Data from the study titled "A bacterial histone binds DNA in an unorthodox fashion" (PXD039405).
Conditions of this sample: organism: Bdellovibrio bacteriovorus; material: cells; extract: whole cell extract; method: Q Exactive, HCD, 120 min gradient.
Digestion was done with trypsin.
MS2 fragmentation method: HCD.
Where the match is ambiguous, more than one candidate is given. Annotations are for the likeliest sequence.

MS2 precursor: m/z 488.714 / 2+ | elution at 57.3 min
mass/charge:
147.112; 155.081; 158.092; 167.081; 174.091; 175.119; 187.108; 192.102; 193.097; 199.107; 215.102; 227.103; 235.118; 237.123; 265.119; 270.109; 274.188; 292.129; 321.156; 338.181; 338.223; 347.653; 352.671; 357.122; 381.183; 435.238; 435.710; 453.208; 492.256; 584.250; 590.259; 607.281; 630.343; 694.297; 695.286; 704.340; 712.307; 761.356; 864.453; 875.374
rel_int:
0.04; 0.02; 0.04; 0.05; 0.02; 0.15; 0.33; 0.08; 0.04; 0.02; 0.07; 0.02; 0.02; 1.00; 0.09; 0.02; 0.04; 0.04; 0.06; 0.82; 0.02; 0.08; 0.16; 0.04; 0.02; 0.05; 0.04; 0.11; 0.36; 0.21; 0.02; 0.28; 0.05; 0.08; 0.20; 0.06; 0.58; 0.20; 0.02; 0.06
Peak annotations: 158.092: y1-NH3, 175.119: y1, 237.123: a2, 265.119: b2, 292.129: int. YQ, 321.156: y2-NH3, 338.181: y2, 347.653: y5-H2O++, 453.208: y3, 584.250: y4, 694.297: y5-H2O, 695.286: y5-NH3, 712.307: y5, 875.374: y6
Peptide call: TYQMDYR
Posterior probability: 99%
Next best: -
Chemical formula: C42H61N11O14S
Theoretical neutral mass: 975.4120 Da
Bonds covered: 6 of 6
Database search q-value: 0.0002
Protein: Delta-aminolevulinic acid dehydratase (hemB, Q6MHU2)
Position in protein: 232-238
Observed mass: 975.413 Da
Order not shown by the fragments: none